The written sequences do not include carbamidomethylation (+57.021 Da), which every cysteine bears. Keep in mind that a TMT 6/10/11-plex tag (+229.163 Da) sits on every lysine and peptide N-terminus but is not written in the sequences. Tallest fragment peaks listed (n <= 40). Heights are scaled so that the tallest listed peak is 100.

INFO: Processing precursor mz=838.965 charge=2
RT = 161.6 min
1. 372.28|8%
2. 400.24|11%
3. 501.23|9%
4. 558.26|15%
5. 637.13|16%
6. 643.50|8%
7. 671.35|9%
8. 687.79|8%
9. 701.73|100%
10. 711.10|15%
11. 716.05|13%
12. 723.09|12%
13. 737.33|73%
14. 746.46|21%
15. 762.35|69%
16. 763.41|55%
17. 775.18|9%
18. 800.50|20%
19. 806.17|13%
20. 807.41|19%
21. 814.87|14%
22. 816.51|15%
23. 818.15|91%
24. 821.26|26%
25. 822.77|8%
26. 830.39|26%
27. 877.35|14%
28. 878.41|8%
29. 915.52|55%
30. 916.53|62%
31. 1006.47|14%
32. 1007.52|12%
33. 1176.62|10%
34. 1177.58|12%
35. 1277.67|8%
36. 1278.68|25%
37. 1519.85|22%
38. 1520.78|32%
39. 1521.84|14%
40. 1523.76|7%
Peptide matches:
#1 GITGIEDKEAW (very high, 99%)
Modifications: only the fixed ones
Calculated mass: 1675.9187 Da
Protein match: Transketolase (Tkt, P50137)
Location: 247-257
Protein's organism: Rattus norvegicus
Observed mass: 1675.915 Da
Residues the ladder does not order: G1-I2
Interpreted peaks: 701.73 (b9^2); 737.33 (b10^2); 762.35 (y4); 915.52 (b7); 800.50 (b6); 637.13 (b8^2); 558.26 (b4); 1006.47 (y6); 877.35 (y5); 400.24 (b2); 1176.62 (y8); 501.23 (b3); 671.35 (b5); 878.41 (y5 isotope); 643.50 (a5); 372.28 (a2); 1277.67 (y9)

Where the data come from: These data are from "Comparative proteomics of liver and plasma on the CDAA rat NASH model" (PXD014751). The biological source of the sample is Rattus norvegicus. Digestion enzyme: trypsin. The instrument in this experiment was Orbitrap Fusion Lumos; ions were fragmented by CID. MS2 resolution: low (0.5 m/z tolerance).